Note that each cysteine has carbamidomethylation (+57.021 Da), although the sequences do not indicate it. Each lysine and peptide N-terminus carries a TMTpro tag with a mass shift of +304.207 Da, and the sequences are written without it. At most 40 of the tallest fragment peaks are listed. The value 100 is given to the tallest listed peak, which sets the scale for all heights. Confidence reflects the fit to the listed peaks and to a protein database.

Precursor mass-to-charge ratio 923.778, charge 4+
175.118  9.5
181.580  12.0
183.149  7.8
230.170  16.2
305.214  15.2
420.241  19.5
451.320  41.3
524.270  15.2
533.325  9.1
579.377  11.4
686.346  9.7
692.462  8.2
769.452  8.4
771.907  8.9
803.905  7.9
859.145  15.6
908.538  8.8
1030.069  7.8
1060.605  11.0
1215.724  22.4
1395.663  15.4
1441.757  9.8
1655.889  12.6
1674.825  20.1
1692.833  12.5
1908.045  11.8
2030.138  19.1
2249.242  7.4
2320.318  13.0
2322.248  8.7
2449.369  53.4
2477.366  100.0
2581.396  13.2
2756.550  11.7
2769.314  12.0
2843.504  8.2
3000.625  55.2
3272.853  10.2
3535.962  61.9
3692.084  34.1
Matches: {"DLPRPSEVNETILRPLNVEPPLTDLQK": "90%"}
Share of listed intensity explained: 61%
Cleavages seen: 11 of 26
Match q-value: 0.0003
Protein match: Cell division cycle 5-like protein (Cdc5l, Q6A068)
Position in protein: 544-570
Fragment assignments: y1 (451.32), y2 (579.38), y3 (692.46), y5 (908.54), y8 (1215.72), y26 (3272.85), b1 (420.24), b2 (533.33), b10 (1441.76), b11++ (771.91), b12 (1655.89), b17 (2249.24), b19 (2477.37), b24 (3000.63), b4-NH3 (769.45), b14-NH3 (1908.05), a19 (2449.37), precursor (3692.08), int. PPLTD (524.27), whole tag (305.21)

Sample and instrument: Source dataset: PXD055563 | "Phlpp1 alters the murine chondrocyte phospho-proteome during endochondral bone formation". Species sampled: Mus musculus. Sample conditions: material: chondrocytes; extract: total protein (unenriched); fraction: 06. The sample was digested using trypsin. Spectra were acquired on Orbitrap Fusion Lumos.